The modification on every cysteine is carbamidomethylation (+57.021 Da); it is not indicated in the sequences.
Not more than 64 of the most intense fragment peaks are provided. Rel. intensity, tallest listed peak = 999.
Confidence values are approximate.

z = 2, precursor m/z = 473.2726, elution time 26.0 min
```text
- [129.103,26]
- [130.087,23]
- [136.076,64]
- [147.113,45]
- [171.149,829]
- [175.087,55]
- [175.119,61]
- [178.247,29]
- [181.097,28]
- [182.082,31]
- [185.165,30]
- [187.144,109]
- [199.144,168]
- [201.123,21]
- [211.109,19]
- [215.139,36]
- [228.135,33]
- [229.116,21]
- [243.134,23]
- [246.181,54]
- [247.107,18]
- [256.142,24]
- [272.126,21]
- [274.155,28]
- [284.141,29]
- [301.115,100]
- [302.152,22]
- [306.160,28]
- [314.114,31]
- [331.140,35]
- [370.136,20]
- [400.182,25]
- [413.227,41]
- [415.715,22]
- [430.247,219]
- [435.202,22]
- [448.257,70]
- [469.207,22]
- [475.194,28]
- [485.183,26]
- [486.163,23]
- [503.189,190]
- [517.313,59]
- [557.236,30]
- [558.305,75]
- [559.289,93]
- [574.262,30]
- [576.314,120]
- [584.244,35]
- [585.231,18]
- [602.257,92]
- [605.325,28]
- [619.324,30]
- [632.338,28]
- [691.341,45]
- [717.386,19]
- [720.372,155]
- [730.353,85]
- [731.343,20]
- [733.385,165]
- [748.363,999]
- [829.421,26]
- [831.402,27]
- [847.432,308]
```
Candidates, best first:
1. VLQTLESR (confidence 40%)
Assigned peaks:
mz,ion
175.119,y1
605.325,y5
733.385,y6
185.165,a2

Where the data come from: The analysed material came from Moorella thermoacetica ATCC 39073. Conditions of this sample: strain: ATCC 39073. Protein digestion was performed with trypsin. For these measurements the instrument was Orbitrap Fusion Lumos and fragmentation was done by HCD.